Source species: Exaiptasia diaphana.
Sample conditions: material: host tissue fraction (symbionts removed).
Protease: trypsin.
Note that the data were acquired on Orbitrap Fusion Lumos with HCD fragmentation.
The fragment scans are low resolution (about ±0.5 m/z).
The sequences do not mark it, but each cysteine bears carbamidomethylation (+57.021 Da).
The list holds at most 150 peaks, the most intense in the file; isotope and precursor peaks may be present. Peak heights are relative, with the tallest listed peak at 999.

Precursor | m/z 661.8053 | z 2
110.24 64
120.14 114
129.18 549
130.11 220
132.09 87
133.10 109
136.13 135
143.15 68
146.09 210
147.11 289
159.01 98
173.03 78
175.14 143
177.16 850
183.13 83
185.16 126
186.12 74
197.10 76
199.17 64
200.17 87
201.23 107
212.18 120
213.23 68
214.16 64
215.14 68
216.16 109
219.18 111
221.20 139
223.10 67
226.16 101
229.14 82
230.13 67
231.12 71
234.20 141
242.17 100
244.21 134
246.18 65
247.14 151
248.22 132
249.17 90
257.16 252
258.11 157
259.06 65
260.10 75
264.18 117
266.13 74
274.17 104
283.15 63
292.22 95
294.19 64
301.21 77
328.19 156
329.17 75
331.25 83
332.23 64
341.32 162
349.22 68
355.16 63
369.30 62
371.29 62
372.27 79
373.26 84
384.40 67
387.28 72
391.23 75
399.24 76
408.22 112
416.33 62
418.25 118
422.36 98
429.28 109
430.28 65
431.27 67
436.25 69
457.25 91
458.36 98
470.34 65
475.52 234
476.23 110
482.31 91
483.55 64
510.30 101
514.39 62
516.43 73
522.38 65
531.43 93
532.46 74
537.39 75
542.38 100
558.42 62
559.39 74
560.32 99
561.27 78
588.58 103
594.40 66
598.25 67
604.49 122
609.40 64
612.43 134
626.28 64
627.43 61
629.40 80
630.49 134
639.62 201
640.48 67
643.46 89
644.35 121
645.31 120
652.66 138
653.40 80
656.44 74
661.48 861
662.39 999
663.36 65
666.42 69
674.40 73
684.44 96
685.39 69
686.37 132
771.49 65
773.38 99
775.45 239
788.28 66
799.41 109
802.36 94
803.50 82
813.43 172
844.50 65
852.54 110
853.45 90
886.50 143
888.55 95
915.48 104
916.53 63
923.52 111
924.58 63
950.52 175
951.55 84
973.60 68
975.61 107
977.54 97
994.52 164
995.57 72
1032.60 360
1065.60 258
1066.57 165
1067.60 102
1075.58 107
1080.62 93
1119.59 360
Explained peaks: y1 (147.11), y3 (408.22), y5 (684.44), y6 (813.43), y7 (950.52), b2 (173.03), b3 (260.10), b4 (373.26), b5 (510.30), b7 (802.36), b8 (915.48), b9 (1075.58), y1-H2O (129.18), b3-H2O (242.17), b4-H2O (355.16), H immonium (110.24), Y immonium (136.13), b8 M+1 (916.53), y7 M+1 (951.55)
Candidate peptides:
- DGSLHEYLCTK | high, 99%
Theoretical neutral mass: 1321.5973 Da
Intensity explained: 14%
Bonds covered: 9 of 10
Neutral mass: 1321.596 Da